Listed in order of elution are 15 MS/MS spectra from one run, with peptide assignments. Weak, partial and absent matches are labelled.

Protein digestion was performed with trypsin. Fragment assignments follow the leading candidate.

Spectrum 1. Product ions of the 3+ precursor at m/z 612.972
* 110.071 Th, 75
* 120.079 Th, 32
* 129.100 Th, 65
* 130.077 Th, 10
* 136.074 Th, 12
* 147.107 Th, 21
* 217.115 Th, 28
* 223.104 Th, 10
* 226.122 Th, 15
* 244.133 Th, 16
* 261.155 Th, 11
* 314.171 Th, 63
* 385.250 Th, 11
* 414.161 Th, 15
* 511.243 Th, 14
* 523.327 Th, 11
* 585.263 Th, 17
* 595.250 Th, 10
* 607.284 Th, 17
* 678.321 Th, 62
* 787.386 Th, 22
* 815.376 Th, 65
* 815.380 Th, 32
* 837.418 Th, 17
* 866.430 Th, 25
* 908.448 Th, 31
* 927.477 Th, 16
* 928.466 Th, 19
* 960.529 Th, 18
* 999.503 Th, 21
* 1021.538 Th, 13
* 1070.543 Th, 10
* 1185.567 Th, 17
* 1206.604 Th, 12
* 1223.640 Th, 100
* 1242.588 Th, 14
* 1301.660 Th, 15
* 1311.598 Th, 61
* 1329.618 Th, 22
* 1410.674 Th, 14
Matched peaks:
* 261.155 = y2
* 837.418 = y8
* 908.448 = y9
* 1021.538 = y10
* 607.284 = b5
* 678.321 = b6
* 815.380 = b7
* 928.466 = b8
* 999.503 = b9
* 1070.543 = b10
* 1185.567 = b11
* 1242.588 = b12
* 1329.618 = b13
* 1311.598 = b13-H2O
* 1410.674 = b14-H2O
* 787.386 = a7
* 110.071 = imm(H)
* 120.079 = imm(F)
* 136.074 = imm(Y)
Putative peptide: RGYTEAHIAADGSVFNK selected as M+1
Reliability: strong, 95%

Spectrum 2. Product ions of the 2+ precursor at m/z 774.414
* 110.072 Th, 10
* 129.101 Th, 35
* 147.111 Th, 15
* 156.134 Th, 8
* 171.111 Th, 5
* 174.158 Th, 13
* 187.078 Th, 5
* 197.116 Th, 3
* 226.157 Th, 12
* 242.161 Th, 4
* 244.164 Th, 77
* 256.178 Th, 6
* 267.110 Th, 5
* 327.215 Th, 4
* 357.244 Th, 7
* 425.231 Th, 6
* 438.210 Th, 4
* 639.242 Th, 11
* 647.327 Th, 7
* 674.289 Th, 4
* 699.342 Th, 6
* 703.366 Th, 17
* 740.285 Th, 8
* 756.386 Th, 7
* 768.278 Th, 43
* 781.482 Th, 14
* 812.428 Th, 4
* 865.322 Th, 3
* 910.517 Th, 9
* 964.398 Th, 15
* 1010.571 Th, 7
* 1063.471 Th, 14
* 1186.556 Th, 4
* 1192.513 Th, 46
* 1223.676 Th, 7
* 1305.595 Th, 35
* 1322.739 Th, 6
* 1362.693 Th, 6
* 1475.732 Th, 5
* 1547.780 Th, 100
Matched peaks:
* 147.111 = y1
* 699.342 = y7
* 812.428 = y8
* 1010.571 = y10
* 1223.676 = y12
* 1322.739 = y13
* 438.210 = b4
* 129.101 = y1-H2O
* 110.072 = imm(H)
Putative peptide: SHVNVVVIGHVDSGK selected as M+1
Reliability: weak, 55%

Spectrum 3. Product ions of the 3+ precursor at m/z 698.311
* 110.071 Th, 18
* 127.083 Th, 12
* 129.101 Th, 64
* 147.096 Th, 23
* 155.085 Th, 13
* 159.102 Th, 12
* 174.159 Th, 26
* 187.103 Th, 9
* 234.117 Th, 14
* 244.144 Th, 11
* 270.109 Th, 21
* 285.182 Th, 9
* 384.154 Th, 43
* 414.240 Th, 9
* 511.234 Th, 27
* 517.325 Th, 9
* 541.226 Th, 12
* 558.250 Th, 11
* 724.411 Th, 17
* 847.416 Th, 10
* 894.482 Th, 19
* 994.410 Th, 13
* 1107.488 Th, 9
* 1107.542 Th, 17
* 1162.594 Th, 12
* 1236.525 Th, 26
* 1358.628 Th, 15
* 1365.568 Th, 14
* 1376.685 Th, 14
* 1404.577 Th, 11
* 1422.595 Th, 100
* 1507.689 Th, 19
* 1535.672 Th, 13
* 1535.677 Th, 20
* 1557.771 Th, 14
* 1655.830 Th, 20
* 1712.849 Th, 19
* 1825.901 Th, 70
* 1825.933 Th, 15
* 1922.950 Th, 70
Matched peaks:
* 558.250 = y6
* 994.410 = b8
* 1107.488 = b9
* 1236.525 = b10
* 1365.568 = b11
* 1422.595 = b12
* 1535.677 = b13
* 541.226 = y6-NH3
* 1404.577 = b12-H2O
* 1507.689 = a13
* 270.109 = int. PGD
* 384.154 = int. PGDN
* 110.071 = imm(H)
Putative peptide: SVEM(+15.99)HHEQLEEGLPGDNVG
Reliability: strong, 90%
Cleavage: one end was not made by the enzyme

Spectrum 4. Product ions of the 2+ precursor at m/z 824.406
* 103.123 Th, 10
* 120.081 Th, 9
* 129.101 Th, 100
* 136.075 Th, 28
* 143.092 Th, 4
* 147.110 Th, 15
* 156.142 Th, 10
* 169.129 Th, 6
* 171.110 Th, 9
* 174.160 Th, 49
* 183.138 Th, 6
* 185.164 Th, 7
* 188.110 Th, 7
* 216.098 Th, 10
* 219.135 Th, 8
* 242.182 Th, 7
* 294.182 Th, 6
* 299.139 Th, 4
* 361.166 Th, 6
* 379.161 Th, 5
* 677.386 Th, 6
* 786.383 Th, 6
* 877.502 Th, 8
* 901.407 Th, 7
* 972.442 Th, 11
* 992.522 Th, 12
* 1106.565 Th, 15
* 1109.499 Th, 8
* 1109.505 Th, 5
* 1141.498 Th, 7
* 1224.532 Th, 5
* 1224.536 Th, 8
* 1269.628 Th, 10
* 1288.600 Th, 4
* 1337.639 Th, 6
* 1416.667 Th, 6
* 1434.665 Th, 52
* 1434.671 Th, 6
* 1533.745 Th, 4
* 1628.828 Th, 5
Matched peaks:
* 147.110 = y1
* 294.182 = y2
* 786.383 = y7
* 901.407 = y8
* 972.442 = y9
* 1109.499 = y10
* 1224.532 = y11
* 1434.665 = y13
* 1533.745 = y14
* 129.101 = y1-H2O
* 1416.667 = y13-H2O
* 185.164 = a2
* 120.081 = imm(F)
* 136.075 = imm(Y)
Putative peptide: LVPLDHADSNYGAFK selected as M+1
Reliability: strong, 90%

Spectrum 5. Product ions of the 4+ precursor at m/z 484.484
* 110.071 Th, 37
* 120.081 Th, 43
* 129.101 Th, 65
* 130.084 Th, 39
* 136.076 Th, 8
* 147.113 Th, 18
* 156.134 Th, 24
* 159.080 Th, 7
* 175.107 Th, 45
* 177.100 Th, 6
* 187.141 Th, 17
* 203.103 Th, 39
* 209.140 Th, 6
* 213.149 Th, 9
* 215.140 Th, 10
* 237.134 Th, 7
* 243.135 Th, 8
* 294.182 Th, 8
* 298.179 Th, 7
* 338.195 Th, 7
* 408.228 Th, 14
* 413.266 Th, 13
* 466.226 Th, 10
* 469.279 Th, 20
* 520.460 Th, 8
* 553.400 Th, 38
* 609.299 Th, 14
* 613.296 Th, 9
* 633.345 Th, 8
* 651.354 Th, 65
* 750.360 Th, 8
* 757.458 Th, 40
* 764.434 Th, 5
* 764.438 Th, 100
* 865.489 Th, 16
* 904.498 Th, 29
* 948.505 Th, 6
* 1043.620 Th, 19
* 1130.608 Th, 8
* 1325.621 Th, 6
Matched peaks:
* 147.113 = y1
* 466.226 = y4
* 613.296 = y5
* 750.360 = y6
* 1325.621 = y11
* 237.134 = b2
* 609.299 = b5
* 129.101 = y1-H2O
* 209.140 = a2
* 110.071 = imm(H)
* 120.081 = imm(F)
Putative peptide: HVEKDGFEEIHFFGDK selected as M+1
Reliability: strong, 90%

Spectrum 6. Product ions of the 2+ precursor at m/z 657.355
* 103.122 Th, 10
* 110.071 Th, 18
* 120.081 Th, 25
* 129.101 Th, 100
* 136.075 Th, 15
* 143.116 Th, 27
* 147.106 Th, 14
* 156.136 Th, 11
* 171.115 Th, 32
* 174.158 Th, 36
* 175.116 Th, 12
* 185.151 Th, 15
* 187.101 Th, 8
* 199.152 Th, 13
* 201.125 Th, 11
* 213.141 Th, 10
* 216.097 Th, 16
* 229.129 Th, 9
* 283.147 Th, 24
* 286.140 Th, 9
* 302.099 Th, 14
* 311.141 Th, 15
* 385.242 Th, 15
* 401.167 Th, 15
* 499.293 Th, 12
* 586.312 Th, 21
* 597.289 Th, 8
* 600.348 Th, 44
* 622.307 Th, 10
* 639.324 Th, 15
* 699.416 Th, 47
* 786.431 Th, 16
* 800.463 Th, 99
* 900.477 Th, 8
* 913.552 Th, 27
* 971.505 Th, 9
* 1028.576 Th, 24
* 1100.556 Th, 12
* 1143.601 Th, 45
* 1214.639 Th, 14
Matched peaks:
* 600.348 = y5
* 699.416 = y6
* 800.463 = y7
* 913.552 = y8
* 1028.576 = y9
* 1143.601 = y10
* 1214.639 = y11
* 171.115 = b2
* 286.140 = b3
* 401.167 = b4
* 597.289 = b6-H2O
* 143.116 = a2
* 201.125 = int. TV
* 216.097 = int. TN
* 302.099 = int. ADD
Putative peptide: VADDLTVTNPLR
Reliability: very strong, 99%
Cleavage: one end was not made by the enzyme

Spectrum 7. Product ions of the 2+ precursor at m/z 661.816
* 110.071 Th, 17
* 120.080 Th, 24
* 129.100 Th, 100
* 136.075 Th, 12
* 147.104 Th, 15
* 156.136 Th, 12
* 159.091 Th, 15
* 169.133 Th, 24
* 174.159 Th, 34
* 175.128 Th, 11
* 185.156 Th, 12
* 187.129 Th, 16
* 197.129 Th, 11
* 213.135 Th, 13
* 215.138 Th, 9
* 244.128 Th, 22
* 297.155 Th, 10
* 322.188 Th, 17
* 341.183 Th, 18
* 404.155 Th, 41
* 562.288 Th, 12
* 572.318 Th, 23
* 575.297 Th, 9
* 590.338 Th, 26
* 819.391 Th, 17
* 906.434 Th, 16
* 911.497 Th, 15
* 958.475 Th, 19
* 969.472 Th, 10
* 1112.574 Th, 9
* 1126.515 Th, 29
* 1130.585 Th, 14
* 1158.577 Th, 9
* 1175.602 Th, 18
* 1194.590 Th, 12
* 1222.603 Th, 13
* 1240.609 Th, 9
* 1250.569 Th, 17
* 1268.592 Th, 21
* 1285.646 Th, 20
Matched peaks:
* 562.288 = y5
* 819.391 = y8
* 906.434 = y9
* 1126.515 = y11
* 197.129 = b2
* 169.133 = a2
* 136.075 = imm(Y)
Putative peptide: PVGYSAADVSSNR
Reliability: moderate, 75%

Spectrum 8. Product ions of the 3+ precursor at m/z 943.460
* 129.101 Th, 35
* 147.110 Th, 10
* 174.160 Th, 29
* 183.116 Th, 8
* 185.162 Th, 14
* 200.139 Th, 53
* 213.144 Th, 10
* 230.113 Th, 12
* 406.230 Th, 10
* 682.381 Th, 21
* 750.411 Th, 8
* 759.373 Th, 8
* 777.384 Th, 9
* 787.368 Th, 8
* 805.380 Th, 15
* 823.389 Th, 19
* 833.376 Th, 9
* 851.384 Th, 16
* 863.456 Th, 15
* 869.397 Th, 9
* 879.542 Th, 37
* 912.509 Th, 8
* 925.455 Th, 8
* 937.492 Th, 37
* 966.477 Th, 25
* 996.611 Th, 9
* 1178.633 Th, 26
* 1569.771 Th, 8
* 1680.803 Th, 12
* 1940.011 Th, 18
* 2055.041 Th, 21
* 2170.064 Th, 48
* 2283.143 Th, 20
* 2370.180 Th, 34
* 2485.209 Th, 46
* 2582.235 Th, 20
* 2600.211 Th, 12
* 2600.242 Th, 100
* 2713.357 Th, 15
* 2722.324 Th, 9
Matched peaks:
* 147.110 = y1
* 406.230 = y4
* 937.492 = y9
* 1569.771 = y14
* 1940.011 = y17
* 2055.041 = y18
* 2170.064 = y19
* 2283.143 = y20
* 2370.180 = y21
* 2485.209 = y22
* 2600.242 = y23
* 129.101 = y1-H2O
* 2582.235 = y23-H2O
* 200.139 = a2
Putative peptide: NLDDSIDDEKLREEFAPYGTITSAK selected as M+1
Reliability: very strong, 98%

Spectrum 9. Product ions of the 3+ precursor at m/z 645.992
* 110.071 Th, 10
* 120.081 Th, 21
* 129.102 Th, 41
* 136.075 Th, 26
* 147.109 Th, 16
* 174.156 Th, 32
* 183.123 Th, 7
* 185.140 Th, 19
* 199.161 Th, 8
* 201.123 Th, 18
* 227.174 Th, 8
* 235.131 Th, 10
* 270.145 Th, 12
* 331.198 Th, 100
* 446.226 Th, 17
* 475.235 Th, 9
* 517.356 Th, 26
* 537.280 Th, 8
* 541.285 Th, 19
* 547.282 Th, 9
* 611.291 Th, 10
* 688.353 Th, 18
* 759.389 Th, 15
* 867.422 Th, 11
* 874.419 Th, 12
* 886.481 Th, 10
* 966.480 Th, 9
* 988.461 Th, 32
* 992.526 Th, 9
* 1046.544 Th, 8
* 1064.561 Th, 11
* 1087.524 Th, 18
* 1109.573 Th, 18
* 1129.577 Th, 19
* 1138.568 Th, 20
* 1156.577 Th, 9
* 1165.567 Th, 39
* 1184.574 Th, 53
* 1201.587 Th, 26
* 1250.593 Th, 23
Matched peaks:
* 541.285 = y5
* 688.353 = y6
* 759.389 = y7
* 874.419 = y8
* 988.461 = y9
* 1087.524 = y10
* 1250.593 = y11
* 201.123 = b2
* 270.145 = b3-H2O
* 110.071 = imm(H)
* 120.081 = imm(F)
* 136.075 = imm(Y)
Putative peptide: LSSLADVYVNDAFGTAHR
Reliability: strong, 90%
Cleavage: one end was not made by the enzyme

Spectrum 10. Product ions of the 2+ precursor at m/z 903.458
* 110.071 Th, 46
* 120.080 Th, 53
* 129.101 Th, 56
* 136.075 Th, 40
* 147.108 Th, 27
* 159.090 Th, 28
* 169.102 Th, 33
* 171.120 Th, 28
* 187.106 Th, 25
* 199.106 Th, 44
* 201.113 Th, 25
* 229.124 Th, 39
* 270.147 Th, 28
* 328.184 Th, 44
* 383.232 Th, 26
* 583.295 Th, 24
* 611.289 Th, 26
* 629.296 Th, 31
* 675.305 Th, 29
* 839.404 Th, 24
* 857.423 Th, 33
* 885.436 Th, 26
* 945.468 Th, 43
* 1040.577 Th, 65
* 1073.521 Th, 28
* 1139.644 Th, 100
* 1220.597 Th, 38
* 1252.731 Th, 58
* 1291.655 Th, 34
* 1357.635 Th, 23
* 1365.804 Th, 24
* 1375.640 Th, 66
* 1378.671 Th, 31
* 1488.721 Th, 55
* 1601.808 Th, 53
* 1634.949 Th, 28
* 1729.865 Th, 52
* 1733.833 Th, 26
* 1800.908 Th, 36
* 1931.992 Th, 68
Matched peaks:
* 945.468 = y8
* 1073.521 = y9
* 1220.597 = y10
* 1291.655 = y11
* 1378.671 = y12
* 328.184 = b3
* 129.101 = y1-H2O
* 120.080 = imm(F)
* 136.075 = imm(Y)
Putative peptide: IDVVSAFQSYGQYLSK selected as M+1
Reliability: strong, 90%

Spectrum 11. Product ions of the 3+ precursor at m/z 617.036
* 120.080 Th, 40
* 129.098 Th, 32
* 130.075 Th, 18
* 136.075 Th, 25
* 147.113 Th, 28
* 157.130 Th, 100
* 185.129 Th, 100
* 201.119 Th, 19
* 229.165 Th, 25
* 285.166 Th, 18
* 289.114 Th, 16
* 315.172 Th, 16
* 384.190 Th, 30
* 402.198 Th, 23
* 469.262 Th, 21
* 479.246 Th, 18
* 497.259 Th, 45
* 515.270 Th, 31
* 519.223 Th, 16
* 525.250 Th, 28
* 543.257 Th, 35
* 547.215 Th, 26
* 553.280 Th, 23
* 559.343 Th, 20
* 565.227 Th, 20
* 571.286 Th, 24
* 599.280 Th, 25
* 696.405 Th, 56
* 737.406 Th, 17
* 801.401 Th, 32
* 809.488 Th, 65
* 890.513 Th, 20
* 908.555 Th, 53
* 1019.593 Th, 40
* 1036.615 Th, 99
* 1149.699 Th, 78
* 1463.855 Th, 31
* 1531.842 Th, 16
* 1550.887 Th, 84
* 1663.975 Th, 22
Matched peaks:
* 147.113 = y1
* 559.343 = y5
* 696.405 = y6
* 809.488 = y7
* 908.555 = y8
* 1036.615 = y9
* 1149.699 = y10
* 1463.855 = y14
* 1550.887 = y15
* 1663.975 = y16
* 185.129 = b2
* 1019.593 = y9-NH3
* 289.114 = int. SGGS
Putative peptide: IAISGGSLIQVLHEGLLK selected as M+1
Reliability: very strong, 99%

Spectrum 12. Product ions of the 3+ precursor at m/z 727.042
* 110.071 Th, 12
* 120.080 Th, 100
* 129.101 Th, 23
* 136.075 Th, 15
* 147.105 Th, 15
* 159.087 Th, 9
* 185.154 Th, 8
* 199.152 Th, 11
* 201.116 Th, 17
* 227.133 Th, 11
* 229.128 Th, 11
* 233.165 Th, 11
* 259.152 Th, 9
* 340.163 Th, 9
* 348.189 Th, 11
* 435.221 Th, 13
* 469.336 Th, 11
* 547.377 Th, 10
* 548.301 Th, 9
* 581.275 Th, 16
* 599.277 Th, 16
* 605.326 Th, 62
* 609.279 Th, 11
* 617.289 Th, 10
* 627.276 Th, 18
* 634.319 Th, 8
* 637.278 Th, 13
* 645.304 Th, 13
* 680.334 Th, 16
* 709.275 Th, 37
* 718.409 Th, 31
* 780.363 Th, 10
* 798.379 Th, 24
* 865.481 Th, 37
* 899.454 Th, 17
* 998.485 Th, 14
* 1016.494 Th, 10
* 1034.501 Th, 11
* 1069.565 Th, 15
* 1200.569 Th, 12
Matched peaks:
* 348.189 = y4
* 435.221 = y5
* 548.301 = y6
* 605.326 = y7
* 718.409 = y8
* 865.481 = y9
* 798.379 = b8
* 1200.569 = b12
* 129.101 = y1-H2O
* 780.363 = b8-H2O
* 340.163 = int. PNQ
* 120.080 = imm(F)
Putative peptide: SGLSNPNQPASFLFLGLSGSGK selected as M+1
Reliability: strong, 90%

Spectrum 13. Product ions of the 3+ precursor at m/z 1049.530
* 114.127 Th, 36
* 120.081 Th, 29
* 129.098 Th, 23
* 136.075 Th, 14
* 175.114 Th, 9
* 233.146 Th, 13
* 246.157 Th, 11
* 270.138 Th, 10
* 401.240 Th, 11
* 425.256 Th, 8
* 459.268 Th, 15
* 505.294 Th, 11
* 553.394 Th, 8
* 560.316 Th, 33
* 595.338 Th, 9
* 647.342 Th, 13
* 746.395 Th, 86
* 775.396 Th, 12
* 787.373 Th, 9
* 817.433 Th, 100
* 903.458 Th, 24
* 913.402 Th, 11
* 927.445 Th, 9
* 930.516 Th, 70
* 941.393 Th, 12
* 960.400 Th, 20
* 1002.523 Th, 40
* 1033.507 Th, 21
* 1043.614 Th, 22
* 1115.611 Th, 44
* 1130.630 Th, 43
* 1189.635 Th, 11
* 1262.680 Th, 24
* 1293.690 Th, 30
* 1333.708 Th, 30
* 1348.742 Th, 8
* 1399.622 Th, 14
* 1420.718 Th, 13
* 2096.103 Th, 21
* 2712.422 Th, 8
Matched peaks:
* 246.157 = y2
* 459.268 = y4
* 560.316 = y5
* 746.395 = y6
* 817.433 = y7
* 930.516 = y8
* 1130.630 = y10
* 1293.690 = y11
* 647.342 = b5
* 775.396 = b7
* 903.458 = b8
* 1002.523 = b9
* 1115.611 = b10
* 1262.680 = b11
* 1333.708 = b12
* 120.081 = imm(F)
* 136.075 = imm(Y)
Putative peptide: KFEEIGAQVLFASTDSEYSLLAWTNVAR selected as M+1
Reliability: very strong, 99%

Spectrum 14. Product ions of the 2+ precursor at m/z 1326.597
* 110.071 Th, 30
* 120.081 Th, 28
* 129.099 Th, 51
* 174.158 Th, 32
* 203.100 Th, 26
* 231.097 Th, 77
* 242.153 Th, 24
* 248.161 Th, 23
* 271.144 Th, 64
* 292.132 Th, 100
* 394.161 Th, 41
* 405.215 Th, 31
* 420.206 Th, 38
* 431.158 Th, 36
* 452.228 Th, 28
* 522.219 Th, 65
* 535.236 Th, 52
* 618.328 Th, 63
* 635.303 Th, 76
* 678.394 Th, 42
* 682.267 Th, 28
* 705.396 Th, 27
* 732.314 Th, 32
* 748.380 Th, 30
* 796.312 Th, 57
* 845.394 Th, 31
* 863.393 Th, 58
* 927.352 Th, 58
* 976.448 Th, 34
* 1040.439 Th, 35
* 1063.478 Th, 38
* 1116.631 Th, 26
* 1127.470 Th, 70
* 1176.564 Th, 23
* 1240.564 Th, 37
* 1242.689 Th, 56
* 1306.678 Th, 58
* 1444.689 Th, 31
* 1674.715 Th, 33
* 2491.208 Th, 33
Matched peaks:
* 248.161 = y2
* 420.206 = y4
* 535.236 = y5
* 682.267 = y6
* 796.312 = y7
* 927.352 = y8
* 1040.439 = y9
* 1127.470 = y10
* 1240.564 = y11
* 1674.715 = y15
* 231.097 = b2
* 394.161 = b3
* 522.219 = b4
* 635.303 = b5
* 748.380 = b6
* 732.314 = y7-CH4SO
* 1063.478 = y10-CH4SO
* 1176.564 = y11-CH4SO
* 845.394 = b7-H2O
* 203.100 = a2
* 405.215 = int. YQL
* 120.081 = imm(F)
Putative peptide: TEYQLLDIDDGFLSLMNM(+15.99)DGDTK selected as M+2
Reliability: very strong, 99%

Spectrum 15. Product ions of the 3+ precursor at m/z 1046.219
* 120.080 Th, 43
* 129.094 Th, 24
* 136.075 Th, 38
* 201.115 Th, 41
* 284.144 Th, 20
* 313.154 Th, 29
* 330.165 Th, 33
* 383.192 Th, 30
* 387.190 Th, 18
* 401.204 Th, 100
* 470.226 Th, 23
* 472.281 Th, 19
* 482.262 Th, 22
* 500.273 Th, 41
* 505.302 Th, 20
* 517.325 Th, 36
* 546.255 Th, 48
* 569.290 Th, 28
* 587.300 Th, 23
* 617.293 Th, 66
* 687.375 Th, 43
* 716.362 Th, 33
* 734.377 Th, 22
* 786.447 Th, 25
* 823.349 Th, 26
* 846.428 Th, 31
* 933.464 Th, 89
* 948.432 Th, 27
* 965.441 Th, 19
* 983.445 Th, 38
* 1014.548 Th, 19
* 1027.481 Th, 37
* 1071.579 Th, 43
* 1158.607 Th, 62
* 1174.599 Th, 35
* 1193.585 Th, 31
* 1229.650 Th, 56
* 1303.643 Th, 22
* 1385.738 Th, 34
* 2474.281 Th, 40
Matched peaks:
* 687.375 = y7
* 786.447 = y8
* 1014.548 = y10
* 1071.579 = y11
* 1158.607 = y12
* 1229.650 = y13
* 1385.738 = y15
* 983.445 = b8
* 1193.585 = b10
* 965.441 = b8-H2O
* 120.080 = imm(F)
* 136.075 = imm(Y)
Putative peptide: TYTFEQNVPIPAYLIGVASGDLVSASIGPR selected as M+1
Reliability: strong, 90%